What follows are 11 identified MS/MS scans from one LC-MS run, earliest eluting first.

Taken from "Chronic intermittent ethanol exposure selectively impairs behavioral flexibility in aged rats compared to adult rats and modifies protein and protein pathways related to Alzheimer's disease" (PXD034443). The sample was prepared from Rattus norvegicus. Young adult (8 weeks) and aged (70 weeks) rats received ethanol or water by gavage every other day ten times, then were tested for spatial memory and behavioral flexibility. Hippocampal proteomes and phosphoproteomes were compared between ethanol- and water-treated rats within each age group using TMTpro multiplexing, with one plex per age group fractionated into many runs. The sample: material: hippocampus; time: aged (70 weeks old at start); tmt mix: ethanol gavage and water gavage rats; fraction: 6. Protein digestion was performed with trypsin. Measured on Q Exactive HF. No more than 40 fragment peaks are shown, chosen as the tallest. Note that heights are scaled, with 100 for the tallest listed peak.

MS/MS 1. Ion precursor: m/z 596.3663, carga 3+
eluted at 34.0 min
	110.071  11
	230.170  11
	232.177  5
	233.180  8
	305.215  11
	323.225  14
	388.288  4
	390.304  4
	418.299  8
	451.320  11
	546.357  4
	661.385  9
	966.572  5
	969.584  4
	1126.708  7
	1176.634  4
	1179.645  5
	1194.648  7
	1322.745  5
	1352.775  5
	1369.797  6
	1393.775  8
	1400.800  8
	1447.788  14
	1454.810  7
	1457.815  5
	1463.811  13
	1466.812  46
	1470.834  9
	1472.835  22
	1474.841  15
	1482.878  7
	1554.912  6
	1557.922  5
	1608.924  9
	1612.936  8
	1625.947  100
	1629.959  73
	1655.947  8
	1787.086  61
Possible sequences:
* [+304.2071]-LQDENK[+304.2071]K[+304.2071] (high, 90%)
Modifications: a TMTpro tag on the N-terminus, a TMTpro tag on K6 and a TMTpro tag on K7 | Molecular formula: C60[13C]21H138N14[15N]6O23 | Cleavages seen: 4 of 6
Annotation: cleaved tag = 305.215; a1 = 390.304; b1 = 418.299; y1 = 451.320; b2 = 546.357; b3 = 661.385; y4 = 1126.708; y6-NH3 = 1352.775; y6 = 1369.797; precursor = 1787.086

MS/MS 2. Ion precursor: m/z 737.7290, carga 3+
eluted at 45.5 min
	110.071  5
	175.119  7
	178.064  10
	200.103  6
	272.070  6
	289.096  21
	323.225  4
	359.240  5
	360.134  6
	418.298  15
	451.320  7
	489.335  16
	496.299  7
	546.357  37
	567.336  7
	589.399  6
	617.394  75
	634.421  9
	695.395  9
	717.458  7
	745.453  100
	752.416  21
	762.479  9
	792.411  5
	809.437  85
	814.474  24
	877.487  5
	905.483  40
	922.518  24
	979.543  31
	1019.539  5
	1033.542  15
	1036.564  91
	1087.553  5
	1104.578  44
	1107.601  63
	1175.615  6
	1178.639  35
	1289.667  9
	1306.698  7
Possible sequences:
* [+304.2071]-LAGAQC[+57.0215]QAAGGLGGGAAHALR (very high, 99%)
Modifications: a TMTpro tag on the N-terminus and carbamidomethylation on C6 | Molecular formula: C86[13C]7H156N30[15N]2O28S | Cleavages seen: 18 of 20
Annotation: Imm-H = 110.071; y1 = 175.119; internal AQ = 200.103; internal QC[+57.0215] = 289.096; y3 = 359.240; internal AQC[+57.0215] = 360.134; b1 = 418.298; b2 = 489.335; y4 = 496.299; b3 = 546.357; y5 = 567.336; a4 = 589.399; b4 = 617.394; y7 = 695.395; a5 = 717.458; b5 = 745.453; y8 = 752.416; y9-NH3 = 792.411; y9 = 809.437; a6 = 877.487; b6 = 905.483; y10 = 922.518; y11 = 979.543; y12-NH3 = 1019.539; b7 = 1033.542; y12 = 1036.564; b8-NH3 = 1087.553; b8 = 1104.578; y13 = 1107.601; b9 = 1175.615; y14 = 1178.639; b11 = 1289.667; y15 = 1306.698

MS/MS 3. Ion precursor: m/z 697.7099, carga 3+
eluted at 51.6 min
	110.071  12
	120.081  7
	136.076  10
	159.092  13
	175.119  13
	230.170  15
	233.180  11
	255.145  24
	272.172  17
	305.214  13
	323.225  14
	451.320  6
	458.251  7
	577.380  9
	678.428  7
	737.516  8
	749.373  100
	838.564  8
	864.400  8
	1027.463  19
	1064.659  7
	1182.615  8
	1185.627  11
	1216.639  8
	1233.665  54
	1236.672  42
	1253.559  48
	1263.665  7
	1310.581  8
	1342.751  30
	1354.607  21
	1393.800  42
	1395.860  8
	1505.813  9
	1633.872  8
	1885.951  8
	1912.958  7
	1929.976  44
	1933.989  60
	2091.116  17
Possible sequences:
* [+304.2071]-K[+304.2071]TPEYDYQWPR (very high, 99%)
Modifications: a TMTpro tag on the N-terminus and a TMTpro tag on K1 | Molecular formula: C85[13C]14H145N19[15N]4O26 | Cleavages seen: 9 of 10
Annotation: Imm-Y = 136.076; Imm-W = 159.092; y1 = 175.119; y2-NH3 = 255.145; y2 = 272.172; cleaved tag = 305.214; y3 = 458.251; b1 = 737.516; y5 = 749.373; b2 = 838.564; y6 = 864.400; y7 = 1027.463; b4 = 1064.659; y9 = 1253.559; b6 = 1342.751; y10 = 1354.607; b7 = 1505.813; b8 = 1633.872; precursor = 2091.116

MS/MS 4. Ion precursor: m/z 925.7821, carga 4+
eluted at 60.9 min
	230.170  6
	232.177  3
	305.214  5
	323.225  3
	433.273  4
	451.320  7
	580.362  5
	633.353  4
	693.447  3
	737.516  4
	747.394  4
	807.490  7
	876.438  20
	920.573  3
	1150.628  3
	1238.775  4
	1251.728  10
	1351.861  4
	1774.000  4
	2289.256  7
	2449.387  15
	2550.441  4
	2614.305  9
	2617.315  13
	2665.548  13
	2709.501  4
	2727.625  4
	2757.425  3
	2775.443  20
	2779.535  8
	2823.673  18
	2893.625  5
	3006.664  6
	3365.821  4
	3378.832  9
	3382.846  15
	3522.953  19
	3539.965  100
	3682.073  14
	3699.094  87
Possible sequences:
* [+304.2071]-QAENEPPSALK[+304.2071]ENK[+304.2071]PYALNLEK[+304.2071] (very high, 99%)
Modifications: a TMTpro tag on the N-terminus, a TMTpro tag on K11, a TMTpro tag on K14 and a TMTpro tag on K22 | Molecular formula: C141[13C]28H275N33[15N]8O49 | Cleavages seen: 13 of 21
Annotation: cleaved tag = 305.214; b1 = 433.273; y1 = 451.320; y2 = 580.362; b3 = 633.353; y3 = 693.447; b4 = 747.394; y4 = 807.490; b5 = 876.438; y5 = 920.573; y8 = 1251.728; b11 = 1774.000; b14 = 2449.387; b16 = 2709.501; y16 = 2727.625; b18 = 2893.625

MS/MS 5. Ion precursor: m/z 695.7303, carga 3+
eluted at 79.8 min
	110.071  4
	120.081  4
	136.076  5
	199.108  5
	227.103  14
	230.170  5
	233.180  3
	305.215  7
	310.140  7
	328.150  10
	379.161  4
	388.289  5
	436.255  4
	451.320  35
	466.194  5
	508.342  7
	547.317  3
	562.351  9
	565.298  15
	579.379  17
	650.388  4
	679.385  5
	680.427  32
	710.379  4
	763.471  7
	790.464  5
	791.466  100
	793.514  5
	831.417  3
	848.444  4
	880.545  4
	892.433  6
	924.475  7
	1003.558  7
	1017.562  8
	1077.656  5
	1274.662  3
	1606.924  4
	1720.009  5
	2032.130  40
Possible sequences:
* [+304.2071]-MELLPETSSLTQK[+304.2071] (very high, 99%)
Modifications: a TMTpro tag on the N-terminus and a TMTpro tag on K13 | Molecular formula: C79[13C]14H159N17[15N]4O29S | Cleavages seen: 9 of 12
Annotation: internal PE-CO = 199.108; internal PE = 227.103; cleaved tag = 305.215; internal PET-H2O = 310.140; internal PET = 328.150; b1 = 436.255; y1 = 451.320; y2-NH3 = 562.351; b2 = 565.298; y2 = 579.379; a3 = 650.388; y3 = 680.427; a4 = 763.471; b4 = 791.466; y4 = 793.514; y5 = 880.545; b6 = 1017.562; b9-H2O = 1274.662

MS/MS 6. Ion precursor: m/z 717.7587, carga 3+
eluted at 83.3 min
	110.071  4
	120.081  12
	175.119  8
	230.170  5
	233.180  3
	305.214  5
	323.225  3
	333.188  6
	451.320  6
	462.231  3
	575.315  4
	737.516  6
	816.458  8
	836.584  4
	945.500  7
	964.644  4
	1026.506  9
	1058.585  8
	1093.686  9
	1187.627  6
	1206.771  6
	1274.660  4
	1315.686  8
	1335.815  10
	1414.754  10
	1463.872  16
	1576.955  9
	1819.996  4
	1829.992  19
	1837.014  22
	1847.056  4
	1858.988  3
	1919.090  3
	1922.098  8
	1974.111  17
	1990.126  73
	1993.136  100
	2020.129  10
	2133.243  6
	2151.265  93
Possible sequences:
* [+304.2071]-K[+304.2071]VQELEQLIESAR (very high, 99%)
Modifications: a TMTpro tag on the N-terminus and a TMTpro tag on K1 | Molecular formula: C82[13C]14H165N21[15N]4O29 | Cleavages seen: 11 of 12
Annotation: y1 = 175.119; cleaved tag = 305.214; y3 = 333.188; y4 = 462.231; y5 = 575.315; b1 = 737.516; y7 = 816.458; b2 = 836.584; y8 = 945.500; b3 = 964.644; y9 = 1058.585; b4 = 1093.686; y10 = 1187.627; b5 = 1206.771; y11 = 1315.686; b6 = 1335.815; y12 = 1414.754; b7 = 1463.872; b8 = 1576.955; precursor = 2151.265

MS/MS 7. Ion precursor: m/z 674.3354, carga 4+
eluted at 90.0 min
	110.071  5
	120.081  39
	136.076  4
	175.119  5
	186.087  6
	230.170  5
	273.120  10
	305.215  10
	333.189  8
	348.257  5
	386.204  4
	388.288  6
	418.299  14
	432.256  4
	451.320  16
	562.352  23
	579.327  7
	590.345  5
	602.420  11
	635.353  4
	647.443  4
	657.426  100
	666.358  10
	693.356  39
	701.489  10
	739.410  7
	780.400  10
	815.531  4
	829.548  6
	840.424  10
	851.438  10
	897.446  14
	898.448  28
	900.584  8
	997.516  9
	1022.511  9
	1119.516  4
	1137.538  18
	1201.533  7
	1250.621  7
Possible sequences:
* [+304.2071]-LC[+57.0215]DFGVSGQLIDSM[+15.9949]ANSFVGTR (very high, 99%)
Modifications: a TMTpro tag on the N-terminus, carbamidomethylation on C2 and oxidation on M14 | Molecular formula: C109[13C]7H185N29[15N]2O38S2 | Cleavages seen: 11 of 21
Annotation: Imm-F = 120.081; y1 = 175.119; internal SGQ = 273.120; cleaved tag = 305.215; y3 = 333.189; internal SGQL = 386.204; b1 = 418.299; y4 = 432.256; y5 = 579.327; y6 = 666.358; b3 = 693.356; y7 = 780.400; b4 = 840.424; y8 = 851.438; b5 = 897.446; b9-H2O = 1250.621
Further peaks fit a co-eluting peptide: [+304.2071]-VVVVQAISALC[+57.0215]QK[+304.2071] [z=3] - y1 = 451.320; b3 = 602.420; b4 = 701.489; y3 = 739.410; b5 = 829.548; b6 = 900.584

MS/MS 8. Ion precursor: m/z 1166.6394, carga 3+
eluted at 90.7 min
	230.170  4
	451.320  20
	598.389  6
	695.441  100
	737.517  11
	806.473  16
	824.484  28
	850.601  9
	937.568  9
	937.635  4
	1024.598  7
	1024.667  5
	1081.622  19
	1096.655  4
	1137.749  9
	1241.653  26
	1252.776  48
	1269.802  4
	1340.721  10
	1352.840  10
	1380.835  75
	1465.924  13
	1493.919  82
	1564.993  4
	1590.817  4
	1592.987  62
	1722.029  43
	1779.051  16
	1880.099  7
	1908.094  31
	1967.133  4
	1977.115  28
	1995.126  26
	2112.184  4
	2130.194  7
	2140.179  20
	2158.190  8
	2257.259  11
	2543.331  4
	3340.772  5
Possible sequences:
* [+304.2071]-K[+304.2071]ISSLDQLVEGESYVC[+57.0215]GSIEPFK[+304.2071] (very high, 99%)
Modifications: a TMTpro tag on the N-terminus, a TMTpro tag on K1, carbamidomethylation on C16 and a TMTpro tag on K23 | Molecular formula: C138[13C]21H256N30[15N]6O48S | Cleavages seen: 22 of 22
Annotation: y1 = 451.320; y2 = 598.389; y3 = 695.441; b1 = 737.517; y4-H2O = 806.473; y4 = 824.484; b2 = 850.601; y5 = 937.568; b3 = 937.635; y6 = 1024.598; b4 = 1024.667; y7 = 1081.622; b5 = 1137.749; y8 = 1241.653; b6 = 1252.776; y9 = 1340.721; a7 = 1352.840; b7 = 1380.835; a8 = 1465.924; b8 = 1493.919; a9 = 1564.993; y11 = 1590.817; b9 = 1592.987; b10 = 1722.029; b11 = 1779.051; a12 = 1880.099; b12 = 1908.094; a13 = 1967.133; b13-H2O = 1977.115; b13 = 1995.126; a14 = 2130.194; b14-H2O = 2140.179; b14 = 2158.190; b15 = 2257.259; b18-H2O = 2543.331

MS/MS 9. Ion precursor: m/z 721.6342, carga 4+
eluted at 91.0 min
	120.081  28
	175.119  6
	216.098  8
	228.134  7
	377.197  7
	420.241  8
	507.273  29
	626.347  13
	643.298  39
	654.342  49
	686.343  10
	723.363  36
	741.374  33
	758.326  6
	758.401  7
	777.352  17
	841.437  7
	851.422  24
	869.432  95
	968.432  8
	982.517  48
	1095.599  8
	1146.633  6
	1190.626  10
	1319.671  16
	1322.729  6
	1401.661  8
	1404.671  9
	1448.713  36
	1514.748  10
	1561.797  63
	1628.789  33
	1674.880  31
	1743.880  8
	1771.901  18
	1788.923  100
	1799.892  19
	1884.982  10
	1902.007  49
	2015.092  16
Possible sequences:
* [+304.2071]-DSFSQLINLLEEK[+304.2071]DHEAMR (very high, 99%)
Modifications: a TMTpro tag on the N-terminus and a TMTpro tag on K13 | Molecular formula: C113[13C]14H205N29[15N]4O40S | Cleavages seen: 16 of 18
Annotation: Imm-F = 120.081; y1 = 175.119; internal SQ = 216.098; internal IN = 228.134; y3 = 377.197; b1 = 420.241; b2 = 507.273; a3 = 626.347; y5 = 643.298; b3 = 654.342; b4-H2O = 723.363; b4 = 741.374; y6 = 758.326; a5 = 841.437; b5-H2O = 851.422; b5 = 869.432; b6 = 982.517; b7 = 1095.599; y7 = 1190.626; y8 = 1319.671; b9 = 1322.729; y9 = 1448.713; y10 = 1561.797; y11 = 1674.880; y12-NH3 = 1771.901; y12 = 1788.923; y13-NH3 = 1884.982; y13 = 1902.007; y14 = 2015.092

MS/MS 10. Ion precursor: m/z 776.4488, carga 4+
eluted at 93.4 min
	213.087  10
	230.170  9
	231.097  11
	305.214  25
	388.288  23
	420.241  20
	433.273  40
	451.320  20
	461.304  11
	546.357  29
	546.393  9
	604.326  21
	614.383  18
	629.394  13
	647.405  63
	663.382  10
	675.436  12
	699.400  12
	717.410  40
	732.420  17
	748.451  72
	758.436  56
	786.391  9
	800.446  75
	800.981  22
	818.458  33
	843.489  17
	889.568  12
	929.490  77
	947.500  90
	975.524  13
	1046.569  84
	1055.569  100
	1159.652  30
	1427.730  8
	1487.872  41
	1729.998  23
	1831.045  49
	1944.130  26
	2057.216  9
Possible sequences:
* [+304.2071]-DPSLTEVLLTELK[+304.2071]PDTQYK[+304.2071] (very high, 99%)
Modifications: a TMTpro tag on the N-terminus, a TMTpro tag on K13 and a TMTpro tag on K19 | Molecular formula: C122[13C]21H235N25[15N]6O43 | Cleavages seen: 15 of 18
Annotation: internal PD = 213.087; internal TE = 231.097; cleaved tag = 305.214; b1 = 420.241; y1 = 451.320; internal LK[+304.2071] = 546.393; b3 = 604.326; y2 = 614.383; internal ELK[+304.2071] = 675.436; b4-H2O = 699.400; b4 = 717.410; b5-H2O = 800.446; y8++ = 800.981; b5 = 818.458; y4 = 843.489; b6-H2O = 929.490; b6 = 947.500; b7 = 1046.569; y6 = 1055.569; b8 = 1159.652; y7 = 1487.872; y9 = 1729.998; y10 = 1831.045; y11 = 1944.130; y12 = 2057.216

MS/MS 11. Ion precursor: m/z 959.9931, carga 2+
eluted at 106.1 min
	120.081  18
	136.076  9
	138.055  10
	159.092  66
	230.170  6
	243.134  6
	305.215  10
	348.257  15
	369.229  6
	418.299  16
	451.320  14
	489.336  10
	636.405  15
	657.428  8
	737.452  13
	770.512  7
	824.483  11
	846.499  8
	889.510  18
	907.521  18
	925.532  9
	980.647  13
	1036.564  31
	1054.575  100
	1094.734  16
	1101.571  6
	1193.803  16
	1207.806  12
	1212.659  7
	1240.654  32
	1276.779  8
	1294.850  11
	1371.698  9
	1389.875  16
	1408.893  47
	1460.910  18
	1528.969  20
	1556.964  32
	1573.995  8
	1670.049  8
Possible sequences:
* [+304.2071]-LAFTSTEWMLESTV (very high, 99%)
Modifications: a TMTpro tag on the N-terminus | Molecular formula: C81[13C]7H136N16[15N]2O27S | Cleavages seen: 9 of 13
Annotation: Imm-F = 120.081; Imm-W = 159.092; internal LE = 243.134; cleaved tag = 305.215; b1 = 418.299; b2 = 489.336; b3 = 636.405; b4 = 737.452; b5 = 824.483; b6-H2O = 907.521; b6 = 925.532; b7-H2O = 1036.564; b7 = 1054.575; a8 = 1212.659; b8 = 1240.654; b9 = 1371.698